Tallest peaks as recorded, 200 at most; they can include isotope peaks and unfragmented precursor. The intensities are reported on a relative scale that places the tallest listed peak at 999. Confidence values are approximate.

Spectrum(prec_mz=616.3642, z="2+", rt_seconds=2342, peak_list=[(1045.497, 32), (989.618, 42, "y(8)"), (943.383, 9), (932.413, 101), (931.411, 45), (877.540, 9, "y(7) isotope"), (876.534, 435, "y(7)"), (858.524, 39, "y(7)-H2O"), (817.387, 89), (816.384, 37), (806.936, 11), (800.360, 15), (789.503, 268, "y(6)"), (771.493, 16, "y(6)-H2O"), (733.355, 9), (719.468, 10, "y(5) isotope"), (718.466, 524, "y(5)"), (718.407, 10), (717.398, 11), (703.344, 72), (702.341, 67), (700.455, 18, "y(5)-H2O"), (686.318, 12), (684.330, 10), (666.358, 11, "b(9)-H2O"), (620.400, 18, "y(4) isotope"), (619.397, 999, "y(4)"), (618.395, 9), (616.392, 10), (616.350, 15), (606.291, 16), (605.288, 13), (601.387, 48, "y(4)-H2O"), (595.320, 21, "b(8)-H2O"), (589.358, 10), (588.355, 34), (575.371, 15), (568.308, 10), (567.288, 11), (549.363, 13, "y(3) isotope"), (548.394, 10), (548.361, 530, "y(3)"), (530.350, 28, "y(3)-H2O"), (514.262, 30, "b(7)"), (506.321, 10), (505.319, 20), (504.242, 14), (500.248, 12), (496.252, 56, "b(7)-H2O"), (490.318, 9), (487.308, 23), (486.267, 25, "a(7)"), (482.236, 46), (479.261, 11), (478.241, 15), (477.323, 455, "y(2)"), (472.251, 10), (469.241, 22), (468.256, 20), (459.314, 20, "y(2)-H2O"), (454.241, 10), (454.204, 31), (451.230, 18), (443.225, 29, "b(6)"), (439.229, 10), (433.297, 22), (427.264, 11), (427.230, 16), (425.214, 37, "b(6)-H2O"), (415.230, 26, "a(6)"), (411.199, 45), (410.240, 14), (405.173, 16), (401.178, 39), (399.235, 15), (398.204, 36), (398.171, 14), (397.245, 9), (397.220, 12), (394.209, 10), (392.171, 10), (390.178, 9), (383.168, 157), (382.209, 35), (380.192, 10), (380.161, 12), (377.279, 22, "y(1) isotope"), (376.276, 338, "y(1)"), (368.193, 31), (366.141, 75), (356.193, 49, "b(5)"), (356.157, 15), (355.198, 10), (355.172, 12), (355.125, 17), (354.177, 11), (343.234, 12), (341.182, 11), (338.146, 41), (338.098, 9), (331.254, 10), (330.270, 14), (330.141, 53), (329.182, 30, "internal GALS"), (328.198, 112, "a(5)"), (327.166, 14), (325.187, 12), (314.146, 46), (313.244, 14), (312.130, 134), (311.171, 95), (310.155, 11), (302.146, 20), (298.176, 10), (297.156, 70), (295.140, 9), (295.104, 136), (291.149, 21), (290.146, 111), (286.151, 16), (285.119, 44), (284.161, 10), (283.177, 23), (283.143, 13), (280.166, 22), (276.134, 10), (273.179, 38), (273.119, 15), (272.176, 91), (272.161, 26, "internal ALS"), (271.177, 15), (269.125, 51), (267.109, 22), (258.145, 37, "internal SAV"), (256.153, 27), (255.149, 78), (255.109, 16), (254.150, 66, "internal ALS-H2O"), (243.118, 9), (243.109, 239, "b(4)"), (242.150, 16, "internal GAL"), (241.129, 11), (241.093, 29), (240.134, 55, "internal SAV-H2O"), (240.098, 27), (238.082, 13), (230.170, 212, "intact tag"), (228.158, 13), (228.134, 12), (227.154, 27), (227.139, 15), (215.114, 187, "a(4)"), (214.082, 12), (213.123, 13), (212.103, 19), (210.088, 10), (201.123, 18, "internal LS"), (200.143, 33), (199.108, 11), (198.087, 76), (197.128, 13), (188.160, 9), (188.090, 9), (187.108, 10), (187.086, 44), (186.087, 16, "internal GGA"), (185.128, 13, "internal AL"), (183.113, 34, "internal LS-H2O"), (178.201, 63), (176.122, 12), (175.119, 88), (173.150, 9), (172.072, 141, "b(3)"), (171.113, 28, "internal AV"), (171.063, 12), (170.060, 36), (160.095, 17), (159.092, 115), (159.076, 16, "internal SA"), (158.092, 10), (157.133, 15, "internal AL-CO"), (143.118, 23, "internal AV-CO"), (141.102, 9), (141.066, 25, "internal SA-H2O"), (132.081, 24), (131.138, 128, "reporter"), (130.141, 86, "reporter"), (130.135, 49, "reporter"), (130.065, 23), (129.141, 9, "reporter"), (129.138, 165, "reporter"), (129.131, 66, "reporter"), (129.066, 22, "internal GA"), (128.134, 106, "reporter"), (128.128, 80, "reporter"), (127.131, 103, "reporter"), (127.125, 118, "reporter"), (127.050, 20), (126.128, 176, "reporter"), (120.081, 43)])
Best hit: GGGALSAVAATK[+229.1629], probability 99%
Modifications: a TMT 6/10/11-plex tag on K12; Elemental formula: C50[13C]4H95N14[15N]O17; Theoretical neutral mass: 1230.7135 Da; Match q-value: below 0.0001; Stretches of unproven order: none

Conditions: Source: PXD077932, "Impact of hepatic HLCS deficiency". Sample: Mus musculus. Experimental condition: run type: fraction series; material: liver; genotype: Hlcs floxed; time: 24 h fasted; tmt mix: eGFP-injected control and iCre-injected Hlcs liver knockout; fraction: 17. Protease used: trypsin. Tandem mass spectra were obtained on Orbitrap Fusion Lumos by means of HCD fragmentation.